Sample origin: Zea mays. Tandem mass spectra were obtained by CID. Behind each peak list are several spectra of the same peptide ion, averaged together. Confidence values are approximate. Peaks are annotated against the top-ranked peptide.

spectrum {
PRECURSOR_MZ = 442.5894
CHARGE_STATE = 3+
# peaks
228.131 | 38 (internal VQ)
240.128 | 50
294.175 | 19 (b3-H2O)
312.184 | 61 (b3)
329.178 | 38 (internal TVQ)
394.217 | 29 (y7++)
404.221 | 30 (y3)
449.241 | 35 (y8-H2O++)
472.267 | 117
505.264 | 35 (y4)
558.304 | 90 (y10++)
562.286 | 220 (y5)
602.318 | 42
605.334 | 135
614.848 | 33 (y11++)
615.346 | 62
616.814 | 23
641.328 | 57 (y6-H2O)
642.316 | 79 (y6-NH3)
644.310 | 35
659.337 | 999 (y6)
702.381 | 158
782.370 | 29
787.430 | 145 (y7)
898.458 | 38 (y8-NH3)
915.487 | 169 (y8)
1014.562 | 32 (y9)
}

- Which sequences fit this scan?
  - PLTVQKPGTQTR | 99%